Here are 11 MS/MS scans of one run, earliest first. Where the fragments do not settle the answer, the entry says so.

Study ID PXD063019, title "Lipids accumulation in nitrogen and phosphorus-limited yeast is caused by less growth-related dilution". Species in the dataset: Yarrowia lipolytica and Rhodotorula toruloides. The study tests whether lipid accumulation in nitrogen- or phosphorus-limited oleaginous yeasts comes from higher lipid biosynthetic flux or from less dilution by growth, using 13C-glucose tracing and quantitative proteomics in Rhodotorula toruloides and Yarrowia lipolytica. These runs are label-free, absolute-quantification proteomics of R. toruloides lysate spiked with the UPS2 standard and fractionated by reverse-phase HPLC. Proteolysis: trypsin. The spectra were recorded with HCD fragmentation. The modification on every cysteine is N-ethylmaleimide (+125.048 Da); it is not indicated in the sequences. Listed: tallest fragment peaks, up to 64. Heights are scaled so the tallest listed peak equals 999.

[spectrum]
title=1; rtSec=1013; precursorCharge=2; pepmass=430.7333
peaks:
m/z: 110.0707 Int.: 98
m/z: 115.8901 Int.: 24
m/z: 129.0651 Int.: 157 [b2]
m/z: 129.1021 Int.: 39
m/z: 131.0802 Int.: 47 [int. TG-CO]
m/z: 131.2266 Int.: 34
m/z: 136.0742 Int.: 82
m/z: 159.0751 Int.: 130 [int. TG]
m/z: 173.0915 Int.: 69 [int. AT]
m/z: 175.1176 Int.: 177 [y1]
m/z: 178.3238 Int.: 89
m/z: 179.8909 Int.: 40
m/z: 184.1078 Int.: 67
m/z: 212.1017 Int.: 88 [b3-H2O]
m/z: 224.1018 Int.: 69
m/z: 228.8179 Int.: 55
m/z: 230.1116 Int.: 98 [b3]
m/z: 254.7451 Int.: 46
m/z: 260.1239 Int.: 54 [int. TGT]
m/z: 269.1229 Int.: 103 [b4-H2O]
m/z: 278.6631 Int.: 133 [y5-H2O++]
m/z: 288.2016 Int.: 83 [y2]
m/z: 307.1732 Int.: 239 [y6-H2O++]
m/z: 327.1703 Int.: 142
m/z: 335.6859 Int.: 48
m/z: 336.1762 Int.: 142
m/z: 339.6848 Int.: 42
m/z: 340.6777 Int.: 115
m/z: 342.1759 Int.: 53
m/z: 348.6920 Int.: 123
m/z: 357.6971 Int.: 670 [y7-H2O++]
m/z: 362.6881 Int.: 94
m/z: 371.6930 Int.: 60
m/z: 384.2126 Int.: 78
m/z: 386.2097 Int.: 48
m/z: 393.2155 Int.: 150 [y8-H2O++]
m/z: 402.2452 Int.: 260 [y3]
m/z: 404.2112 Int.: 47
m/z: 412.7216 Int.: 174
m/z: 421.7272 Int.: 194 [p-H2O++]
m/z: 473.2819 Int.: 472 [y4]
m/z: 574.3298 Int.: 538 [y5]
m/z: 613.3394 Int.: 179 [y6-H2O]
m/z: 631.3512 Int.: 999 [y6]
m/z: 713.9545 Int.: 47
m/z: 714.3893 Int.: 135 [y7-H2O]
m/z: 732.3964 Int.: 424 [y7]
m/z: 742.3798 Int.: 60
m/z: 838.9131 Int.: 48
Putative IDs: {"GATGTANLR": 0.98}
Theoretical neutral mass: 859.4512 Da
Mass error: +1.0 ppm

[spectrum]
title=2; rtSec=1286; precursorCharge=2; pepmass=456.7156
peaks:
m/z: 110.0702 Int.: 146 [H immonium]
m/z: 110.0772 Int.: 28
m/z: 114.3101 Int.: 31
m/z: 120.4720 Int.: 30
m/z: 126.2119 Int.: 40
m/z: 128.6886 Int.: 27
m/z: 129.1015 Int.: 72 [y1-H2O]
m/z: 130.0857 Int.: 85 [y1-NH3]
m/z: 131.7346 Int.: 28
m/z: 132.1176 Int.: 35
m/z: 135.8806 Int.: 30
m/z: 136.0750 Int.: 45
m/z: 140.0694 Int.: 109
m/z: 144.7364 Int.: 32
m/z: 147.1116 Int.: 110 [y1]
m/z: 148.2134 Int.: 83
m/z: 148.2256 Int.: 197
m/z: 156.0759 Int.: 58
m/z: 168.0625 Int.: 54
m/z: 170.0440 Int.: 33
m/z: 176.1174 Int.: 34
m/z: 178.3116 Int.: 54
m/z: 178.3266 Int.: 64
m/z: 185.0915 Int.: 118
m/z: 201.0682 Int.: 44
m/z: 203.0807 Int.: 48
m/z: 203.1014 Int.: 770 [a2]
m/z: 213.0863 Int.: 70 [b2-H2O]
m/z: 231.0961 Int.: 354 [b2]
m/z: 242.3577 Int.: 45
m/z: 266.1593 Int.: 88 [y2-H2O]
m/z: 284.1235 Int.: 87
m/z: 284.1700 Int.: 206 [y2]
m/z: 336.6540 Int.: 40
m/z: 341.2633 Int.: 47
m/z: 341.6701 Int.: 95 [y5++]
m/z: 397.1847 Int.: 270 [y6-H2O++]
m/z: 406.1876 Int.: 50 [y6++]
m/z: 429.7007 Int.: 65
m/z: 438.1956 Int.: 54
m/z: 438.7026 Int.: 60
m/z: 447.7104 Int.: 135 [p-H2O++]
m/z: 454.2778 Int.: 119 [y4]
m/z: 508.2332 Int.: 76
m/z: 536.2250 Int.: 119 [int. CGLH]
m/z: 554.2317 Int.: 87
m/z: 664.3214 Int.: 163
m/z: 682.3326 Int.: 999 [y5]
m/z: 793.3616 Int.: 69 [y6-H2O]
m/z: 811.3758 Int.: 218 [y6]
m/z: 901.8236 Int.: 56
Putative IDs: {"TECGLHK": 0.80}

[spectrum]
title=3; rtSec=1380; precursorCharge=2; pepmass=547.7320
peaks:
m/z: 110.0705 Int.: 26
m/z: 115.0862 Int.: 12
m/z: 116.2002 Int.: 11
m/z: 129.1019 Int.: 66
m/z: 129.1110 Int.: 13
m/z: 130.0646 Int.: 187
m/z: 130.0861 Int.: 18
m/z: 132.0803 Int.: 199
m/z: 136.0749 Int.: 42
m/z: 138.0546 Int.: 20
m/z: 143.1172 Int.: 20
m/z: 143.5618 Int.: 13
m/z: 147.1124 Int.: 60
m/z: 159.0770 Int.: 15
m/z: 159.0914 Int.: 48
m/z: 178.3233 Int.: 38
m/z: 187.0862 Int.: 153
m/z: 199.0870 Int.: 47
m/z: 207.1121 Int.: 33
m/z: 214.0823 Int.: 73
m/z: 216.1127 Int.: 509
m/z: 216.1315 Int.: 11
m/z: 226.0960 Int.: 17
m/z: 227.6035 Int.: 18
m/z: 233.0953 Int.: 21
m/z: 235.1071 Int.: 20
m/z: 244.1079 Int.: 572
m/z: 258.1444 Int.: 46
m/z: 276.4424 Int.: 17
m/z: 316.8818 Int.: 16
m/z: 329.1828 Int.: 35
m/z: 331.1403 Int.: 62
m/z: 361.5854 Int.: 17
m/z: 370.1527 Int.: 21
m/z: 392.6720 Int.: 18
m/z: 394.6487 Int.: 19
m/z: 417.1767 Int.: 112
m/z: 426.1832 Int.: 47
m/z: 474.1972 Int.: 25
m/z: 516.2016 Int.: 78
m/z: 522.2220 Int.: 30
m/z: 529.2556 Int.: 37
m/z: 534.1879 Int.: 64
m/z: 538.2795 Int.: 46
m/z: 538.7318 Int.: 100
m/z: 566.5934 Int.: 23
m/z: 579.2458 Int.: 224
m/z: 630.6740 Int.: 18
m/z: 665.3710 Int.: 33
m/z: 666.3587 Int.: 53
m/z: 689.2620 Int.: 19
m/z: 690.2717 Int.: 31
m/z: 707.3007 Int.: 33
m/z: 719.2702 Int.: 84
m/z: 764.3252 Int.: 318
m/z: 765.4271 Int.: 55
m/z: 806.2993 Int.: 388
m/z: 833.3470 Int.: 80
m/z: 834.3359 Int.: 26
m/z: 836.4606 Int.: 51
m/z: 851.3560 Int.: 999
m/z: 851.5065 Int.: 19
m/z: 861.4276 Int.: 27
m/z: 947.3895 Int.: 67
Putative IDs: no reliable match
A peptide near this m/z would explain some peaks: TGVAVAEYRK, charge 2, m/z 547.30; its peaks: y1 147.1124, b2 159.0770, b3 258.1444, b4 329.1828, y5 666.3587, y6 765.4271, y7 836.4606

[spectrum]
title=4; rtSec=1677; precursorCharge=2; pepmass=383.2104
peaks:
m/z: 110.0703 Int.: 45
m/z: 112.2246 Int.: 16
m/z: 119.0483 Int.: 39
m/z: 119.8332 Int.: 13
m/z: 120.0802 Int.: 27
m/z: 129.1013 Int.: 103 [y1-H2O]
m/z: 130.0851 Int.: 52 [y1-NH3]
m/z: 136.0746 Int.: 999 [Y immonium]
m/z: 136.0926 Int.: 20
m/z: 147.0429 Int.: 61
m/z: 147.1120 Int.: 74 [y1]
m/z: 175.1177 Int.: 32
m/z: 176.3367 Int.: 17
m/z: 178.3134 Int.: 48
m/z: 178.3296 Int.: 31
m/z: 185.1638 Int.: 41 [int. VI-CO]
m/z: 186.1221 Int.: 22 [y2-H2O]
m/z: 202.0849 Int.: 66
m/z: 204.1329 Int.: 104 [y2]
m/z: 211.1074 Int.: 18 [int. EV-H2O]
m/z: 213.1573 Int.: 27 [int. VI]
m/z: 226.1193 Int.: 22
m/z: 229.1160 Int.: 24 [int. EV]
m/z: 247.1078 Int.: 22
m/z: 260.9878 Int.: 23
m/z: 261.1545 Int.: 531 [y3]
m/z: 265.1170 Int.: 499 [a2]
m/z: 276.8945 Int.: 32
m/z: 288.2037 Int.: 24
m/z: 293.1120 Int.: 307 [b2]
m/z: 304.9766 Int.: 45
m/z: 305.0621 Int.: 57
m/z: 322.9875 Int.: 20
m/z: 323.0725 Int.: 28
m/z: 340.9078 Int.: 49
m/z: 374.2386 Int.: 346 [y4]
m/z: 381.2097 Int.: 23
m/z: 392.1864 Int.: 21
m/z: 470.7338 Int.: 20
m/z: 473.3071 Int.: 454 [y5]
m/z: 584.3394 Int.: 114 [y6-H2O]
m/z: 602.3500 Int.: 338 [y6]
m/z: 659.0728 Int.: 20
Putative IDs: {"YEVIGGK": 0.98}
Theoretical neutral mass: 764.4069 Da
Mass error: -0.8 ppm

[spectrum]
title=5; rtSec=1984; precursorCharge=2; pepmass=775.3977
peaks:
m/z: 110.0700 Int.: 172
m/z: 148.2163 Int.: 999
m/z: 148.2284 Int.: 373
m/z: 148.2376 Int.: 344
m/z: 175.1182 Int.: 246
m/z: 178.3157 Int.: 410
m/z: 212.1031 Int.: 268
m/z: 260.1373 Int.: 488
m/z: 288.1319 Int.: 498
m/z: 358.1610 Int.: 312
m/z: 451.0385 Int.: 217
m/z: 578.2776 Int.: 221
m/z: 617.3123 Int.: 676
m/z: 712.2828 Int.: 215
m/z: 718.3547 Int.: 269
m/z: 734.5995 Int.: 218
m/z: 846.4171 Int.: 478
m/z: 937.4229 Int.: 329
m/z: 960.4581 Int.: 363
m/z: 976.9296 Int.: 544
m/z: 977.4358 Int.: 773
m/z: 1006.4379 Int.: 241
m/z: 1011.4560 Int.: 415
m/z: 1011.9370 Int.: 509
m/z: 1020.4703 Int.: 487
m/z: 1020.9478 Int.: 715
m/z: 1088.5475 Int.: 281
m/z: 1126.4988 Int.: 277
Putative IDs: no peptide assigned

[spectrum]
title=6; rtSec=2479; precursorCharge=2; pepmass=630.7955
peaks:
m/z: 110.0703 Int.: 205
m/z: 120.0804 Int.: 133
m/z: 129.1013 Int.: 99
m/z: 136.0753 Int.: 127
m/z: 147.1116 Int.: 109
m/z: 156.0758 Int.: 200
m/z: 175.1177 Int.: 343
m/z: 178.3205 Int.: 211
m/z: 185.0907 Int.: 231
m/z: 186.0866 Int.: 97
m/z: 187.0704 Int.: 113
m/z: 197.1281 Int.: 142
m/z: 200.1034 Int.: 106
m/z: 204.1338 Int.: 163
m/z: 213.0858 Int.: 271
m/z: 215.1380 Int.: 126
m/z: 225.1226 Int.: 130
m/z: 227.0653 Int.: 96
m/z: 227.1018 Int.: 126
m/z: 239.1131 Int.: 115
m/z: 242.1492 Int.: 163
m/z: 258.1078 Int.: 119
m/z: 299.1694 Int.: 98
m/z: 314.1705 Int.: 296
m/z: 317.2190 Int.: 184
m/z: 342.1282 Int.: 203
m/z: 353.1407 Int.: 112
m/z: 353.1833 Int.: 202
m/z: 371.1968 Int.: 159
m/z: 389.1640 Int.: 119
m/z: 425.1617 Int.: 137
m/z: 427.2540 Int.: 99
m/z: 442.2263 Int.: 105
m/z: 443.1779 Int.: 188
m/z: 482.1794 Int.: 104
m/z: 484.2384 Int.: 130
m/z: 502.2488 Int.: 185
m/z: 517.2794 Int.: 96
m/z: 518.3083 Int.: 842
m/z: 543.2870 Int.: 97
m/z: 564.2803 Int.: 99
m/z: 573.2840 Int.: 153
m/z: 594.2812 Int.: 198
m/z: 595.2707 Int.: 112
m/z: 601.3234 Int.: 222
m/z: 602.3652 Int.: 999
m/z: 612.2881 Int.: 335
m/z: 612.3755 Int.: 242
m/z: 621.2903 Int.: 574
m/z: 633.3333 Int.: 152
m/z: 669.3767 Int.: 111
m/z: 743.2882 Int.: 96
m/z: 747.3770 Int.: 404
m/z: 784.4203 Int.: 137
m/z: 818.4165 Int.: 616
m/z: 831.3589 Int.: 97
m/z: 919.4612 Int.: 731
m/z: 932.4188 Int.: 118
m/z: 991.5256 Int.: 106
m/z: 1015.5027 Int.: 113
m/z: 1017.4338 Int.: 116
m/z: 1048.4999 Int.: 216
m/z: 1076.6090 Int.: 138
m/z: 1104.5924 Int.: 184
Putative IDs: not identified

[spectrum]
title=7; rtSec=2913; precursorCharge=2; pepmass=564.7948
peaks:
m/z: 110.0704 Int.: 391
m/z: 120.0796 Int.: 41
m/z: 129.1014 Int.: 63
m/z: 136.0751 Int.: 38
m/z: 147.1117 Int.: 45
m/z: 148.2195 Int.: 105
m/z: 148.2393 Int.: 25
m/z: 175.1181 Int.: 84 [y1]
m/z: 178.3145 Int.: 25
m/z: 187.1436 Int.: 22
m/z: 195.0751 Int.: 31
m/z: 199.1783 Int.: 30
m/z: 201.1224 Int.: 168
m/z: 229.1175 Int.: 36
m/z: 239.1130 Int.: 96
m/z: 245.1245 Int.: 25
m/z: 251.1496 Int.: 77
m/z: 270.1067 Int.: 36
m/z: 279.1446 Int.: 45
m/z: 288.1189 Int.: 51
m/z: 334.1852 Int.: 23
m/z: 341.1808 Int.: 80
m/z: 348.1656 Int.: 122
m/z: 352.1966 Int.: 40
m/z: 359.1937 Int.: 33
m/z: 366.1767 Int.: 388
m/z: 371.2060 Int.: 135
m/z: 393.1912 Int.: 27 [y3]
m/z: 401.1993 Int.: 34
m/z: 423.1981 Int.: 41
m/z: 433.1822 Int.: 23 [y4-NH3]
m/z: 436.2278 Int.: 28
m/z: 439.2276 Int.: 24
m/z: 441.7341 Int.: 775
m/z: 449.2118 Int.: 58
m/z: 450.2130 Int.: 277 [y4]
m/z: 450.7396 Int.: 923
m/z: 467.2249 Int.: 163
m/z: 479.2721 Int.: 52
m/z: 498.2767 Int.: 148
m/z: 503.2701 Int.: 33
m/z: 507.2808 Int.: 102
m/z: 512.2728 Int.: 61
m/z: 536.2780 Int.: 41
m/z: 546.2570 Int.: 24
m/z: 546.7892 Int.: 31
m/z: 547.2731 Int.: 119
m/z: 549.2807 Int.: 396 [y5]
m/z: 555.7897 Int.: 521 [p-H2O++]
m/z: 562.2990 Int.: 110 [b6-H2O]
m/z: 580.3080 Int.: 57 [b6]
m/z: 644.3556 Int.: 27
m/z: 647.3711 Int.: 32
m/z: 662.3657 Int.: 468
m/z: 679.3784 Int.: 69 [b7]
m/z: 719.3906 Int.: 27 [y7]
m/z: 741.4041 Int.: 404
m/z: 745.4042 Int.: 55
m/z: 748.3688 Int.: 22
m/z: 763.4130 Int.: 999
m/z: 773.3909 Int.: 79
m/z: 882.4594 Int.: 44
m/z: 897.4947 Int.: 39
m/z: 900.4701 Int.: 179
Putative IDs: {"(-17.03)-QQLGAVVGAM(+15.99)R": 0.30}

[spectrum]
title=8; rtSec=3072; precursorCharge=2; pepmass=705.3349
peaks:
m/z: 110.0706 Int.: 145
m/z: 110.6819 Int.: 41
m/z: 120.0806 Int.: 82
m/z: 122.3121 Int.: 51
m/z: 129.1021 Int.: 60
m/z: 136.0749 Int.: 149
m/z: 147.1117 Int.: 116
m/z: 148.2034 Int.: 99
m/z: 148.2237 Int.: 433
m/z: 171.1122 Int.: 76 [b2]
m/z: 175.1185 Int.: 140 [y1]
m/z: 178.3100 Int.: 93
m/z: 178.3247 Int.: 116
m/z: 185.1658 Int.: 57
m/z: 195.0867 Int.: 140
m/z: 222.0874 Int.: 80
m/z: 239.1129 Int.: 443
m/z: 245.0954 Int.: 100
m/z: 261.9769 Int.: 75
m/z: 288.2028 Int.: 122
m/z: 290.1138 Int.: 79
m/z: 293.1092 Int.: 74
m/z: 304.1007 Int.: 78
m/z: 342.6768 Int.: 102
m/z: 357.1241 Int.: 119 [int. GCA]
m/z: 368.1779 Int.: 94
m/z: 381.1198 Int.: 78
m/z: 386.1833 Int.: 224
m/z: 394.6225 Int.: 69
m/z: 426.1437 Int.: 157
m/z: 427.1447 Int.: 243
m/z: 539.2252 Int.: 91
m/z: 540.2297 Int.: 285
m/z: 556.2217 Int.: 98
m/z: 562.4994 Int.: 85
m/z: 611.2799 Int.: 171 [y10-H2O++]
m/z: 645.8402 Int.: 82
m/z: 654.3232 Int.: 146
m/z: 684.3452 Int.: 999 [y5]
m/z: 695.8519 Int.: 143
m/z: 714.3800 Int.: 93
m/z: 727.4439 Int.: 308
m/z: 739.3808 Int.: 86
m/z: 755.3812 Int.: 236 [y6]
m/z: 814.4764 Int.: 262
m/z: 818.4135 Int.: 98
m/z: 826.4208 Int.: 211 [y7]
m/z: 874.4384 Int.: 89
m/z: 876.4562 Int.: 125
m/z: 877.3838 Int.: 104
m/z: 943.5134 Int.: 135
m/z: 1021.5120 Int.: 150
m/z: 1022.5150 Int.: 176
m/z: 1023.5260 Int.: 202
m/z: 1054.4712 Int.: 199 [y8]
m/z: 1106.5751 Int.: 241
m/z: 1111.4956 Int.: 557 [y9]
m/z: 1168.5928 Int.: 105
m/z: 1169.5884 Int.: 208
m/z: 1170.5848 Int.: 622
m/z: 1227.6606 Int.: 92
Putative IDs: {"VAQGCAAPPEWR": 0.99}
Theoretical neutral mass: 1408.6558 Da
Mass error: -0.4 ppm

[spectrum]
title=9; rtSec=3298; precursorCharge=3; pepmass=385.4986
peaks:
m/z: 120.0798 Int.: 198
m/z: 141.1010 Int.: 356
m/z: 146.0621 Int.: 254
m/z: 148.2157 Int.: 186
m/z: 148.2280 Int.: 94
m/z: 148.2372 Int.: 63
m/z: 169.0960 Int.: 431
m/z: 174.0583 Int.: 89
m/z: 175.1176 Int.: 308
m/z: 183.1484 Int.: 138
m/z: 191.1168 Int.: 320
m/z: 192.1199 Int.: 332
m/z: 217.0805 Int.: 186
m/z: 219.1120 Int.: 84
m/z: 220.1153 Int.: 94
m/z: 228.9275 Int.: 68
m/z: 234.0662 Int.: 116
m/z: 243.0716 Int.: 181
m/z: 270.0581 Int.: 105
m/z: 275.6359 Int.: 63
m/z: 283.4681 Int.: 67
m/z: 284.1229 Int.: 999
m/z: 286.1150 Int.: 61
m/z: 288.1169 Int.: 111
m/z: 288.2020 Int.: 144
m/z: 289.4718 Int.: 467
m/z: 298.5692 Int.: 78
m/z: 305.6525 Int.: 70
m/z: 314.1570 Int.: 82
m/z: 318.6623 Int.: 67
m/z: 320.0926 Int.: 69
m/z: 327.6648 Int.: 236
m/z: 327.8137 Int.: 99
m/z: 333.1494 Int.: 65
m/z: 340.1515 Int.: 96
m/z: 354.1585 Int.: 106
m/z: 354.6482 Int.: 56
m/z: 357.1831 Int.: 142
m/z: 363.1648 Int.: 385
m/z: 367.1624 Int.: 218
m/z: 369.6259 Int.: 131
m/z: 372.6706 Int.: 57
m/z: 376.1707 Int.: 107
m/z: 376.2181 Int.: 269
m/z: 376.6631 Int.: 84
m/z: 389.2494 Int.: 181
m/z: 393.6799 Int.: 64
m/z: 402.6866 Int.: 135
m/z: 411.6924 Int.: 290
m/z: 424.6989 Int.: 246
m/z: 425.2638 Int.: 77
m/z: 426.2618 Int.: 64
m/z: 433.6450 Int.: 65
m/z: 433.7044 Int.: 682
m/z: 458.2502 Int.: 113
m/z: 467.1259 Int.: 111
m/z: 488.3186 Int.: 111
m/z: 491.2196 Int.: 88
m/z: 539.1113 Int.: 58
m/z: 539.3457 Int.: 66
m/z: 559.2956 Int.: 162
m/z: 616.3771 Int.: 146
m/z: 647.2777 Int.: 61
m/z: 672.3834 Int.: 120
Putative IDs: none found

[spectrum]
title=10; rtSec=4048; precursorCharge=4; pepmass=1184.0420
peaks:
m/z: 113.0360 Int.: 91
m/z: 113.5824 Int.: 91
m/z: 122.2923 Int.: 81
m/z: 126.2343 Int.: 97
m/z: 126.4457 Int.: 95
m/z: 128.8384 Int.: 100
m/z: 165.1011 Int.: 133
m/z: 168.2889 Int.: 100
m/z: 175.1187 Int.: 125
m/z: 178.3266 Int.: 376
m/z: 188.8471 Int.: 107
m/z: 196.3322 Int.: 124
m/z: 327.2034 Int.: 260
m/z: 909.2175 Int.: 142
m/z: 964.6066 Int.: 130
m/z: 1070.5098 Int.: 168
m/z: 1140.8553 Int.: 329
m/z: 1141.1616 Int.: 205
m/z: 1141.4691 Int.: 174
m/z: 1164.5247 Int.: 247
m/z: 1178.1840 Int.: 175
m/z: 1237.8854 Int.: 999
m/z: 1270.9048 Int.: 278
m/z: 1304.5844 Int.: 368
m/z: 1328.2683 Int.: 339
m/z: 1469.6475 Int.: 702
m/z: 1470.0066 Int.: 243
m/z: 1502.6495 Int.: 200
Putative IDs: none found

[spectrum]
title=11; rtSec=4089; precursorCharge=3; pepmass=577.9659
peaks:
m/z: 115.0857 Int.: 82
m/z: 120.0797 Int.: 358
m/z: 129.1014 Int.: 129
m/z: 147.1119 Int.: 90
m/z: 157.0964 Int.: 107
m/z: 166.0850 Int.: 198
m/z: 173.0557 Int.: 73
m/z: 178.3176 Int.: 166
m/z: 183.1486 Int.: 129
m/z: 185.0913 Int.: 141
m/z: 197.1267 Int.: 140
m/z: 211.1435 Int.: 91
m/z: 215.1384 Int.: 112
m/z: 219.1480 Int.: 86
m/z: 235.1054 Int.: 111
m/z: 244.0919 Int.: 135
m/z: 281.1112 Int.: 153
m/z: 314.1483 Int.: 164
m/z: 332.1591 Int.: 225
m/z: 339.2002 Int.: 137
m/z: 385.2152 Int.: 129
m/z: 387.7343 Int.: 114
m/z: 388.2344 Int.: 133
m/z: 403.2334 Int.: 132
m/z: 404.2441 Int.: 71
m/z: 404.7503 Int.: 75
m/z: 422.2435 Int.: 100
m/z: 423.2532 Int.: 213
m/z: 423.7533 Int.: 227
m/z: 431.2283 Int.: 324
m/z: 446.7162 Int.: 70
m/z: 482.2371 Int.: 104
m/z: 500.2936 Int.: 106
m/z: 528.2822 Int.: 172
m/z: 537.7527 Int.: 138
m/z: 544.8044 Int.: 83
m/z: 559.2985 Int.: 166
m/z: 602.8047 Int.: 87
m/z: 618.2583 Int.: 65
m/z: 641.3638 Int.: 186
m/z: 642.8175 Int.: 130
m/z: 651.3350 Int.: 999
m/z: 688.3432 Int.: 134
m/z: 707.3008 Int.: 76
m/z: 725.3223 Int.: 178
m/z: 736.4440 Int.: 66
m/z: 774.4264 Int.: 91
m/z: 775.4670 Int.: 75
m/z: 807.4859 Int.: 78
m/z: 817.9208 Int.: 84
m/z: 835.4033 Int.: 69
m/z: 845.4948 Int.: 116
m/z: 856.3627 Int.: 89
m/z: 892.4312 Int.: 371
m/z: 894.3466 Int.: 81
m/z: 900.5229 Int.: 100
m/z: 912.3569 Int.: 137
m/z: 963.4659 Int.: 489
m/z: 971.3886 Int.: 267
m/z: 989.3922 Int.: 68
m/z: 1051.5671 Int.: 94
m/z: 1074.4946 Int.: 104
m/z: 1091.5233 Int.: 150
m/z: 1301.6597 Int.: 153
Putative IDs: no peptide assigned